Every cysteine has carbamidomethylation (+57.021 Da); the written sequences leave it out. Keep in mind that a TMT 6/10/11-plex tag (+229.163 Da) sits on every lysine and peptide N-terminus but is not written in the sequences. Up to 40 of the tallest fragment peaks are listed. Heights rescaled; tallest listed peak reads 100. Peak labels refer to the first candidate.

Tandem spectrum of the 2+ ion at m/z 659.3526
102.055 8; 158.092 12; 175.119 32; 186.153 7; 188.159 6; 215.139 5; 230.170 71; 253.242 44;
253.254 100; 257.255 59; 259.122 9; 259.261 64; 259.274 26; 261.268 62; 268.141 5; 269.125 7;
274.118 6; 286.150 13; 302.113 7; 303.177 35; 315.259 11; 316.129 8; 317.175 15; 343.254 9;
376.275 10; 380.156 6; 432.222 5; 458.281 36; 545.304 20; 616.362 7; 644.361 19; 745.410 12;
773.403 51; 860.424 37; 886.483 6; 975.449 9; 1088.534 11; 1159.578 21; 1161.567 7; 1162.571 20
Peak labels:
175.12,y1
303.18,y2
432.22,y3
545.30,y4
860.42,y6
975.45,y7
343.25,b1
458.28,b2
644.36,b3
773.40,b4
886.48,b5
158.09,y1-NH3
286.15,y2-NH3
315.26,a1
616.36,a3
745.41,a4
102.06,Imm-E
230.17,cleaved tag
Best hit: LDWELEQR, confident, 99%
PTMs: only the fixed ones
Formula: C56[13C]4H93N14[15N]O18
Calculated mass: 1316.6928 Da
Precursor mass error: -1.6 ppm
Protein match: THO complex subunit 5 (MGAL_10B066275, A0A8B6GG23)
Residues: 205-212
Taxon: Mytilus galloprovincialis
Order not shown by the fragments: none

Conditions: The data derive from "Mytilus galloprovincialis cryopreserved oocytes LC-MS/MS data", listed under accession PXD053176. Sample: Mytilus galloprovincialis. Sample details: material: oocytes; multiplexed conditions: seawater control, DMSO 1.5 M, ethylene glycol 1.5 M, each cryoprotectant with flash freezing or monitored slow freezing; fraction: 3. The enzyme used for digestion was trypsin. Run on LTQ Orbitrap Elite.